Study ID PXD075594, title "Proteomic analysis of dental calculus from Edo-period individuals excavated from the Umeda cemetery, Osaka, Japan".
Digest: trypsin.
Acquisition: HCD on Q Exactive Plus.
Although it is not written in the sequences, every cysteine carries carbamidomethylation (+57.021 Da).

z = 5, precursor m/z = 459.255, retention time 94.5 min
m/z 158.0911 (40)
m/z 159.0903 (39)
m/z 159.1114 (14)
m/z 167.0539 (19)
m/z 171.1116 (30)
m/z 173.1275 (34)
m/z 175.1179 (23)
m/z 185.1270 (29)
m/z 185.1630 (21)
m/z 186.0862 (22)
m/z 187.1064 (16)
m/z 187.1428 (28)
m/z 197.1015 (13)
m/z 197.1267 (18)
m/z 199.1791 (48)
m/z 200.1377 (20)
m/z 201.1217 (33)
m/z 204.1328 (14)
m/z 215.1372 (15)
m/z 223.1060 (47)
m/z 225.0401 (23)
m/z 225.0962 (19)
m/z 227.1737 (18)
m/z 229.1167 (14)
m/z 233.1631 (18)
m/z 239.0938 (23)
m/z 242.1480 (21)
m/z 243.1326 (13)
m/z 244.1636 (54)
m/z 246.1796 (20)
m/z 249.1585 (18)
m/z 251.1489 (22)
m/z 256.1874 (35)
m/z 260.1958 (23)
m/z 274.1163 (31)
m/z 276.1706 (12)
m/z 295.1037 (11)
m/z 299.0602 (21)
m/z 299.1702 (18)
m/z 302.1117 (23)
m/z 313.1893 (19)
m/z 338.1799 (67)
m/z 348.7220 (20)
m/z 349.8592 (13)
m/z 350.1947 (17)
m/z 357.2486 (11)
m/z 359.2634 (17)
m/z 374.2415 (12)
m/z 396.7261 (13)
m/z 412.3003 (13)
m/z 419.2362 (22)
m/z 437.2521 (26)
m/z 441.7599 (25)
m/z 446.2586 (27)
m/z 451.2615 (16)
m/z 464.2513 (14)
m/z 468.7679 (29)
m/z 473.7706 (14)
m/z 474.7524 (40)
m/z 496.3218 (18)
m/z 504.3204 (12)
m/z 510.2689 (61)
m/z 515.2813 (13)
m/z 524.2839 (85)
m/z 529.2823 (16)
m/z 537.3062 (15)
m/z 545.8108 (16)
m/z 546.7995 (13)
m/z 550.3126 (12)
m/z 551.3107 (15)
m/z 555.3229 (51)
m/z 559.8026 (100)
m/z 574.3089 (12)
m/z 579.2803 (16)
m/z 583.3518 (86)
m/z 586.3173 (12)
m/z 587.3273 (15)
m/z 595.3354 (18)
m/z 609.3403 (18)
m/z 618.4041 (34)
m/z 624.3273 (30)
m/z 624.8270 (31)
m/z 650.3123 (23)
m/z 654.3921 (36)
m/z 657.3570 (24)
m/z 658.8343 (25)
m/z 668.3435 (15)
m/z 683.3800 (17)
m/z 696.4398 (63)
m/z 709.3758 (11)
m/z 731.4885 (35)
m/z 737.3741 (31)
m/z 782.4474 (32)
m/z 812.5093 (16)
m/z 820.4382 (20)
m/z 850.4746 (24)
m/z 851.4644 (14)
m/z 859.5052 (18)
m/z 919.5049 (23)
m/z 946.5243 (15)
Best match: VGRIIDQHQAVESYLSHLVK (confident)
Modified residues: none
Molecular formula: C102H166N30O30
Calculated monoisotopic mass: 2291.2386 Da
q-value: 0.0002
Precursor neutral mass: 2291.239 Da
Peak labels: y2 at 246.1796 | y3 at 359.2634 | y4 at 496.3218 | y5 at 583.3518 | y6 at 696.4398 | y6^2 at 348.7220 | y7 at 859.5052 | y8 at 946.5243 | y8^2 at 473.7706 | b6 at 654.3921 | b7 at 782.4474 | b8 at 919.5049 | b9^2 at 524.2839 | b9^3 at 349.8592 | b10^2 at 559.8026 | b11^2 at 609.3403 | y9-H2O^2 at 529.2823 | b9-H2O^2 at 515.2813 | int QAV at 299.1702 | int LSH at 338.1799 | int LSHL at 451.2615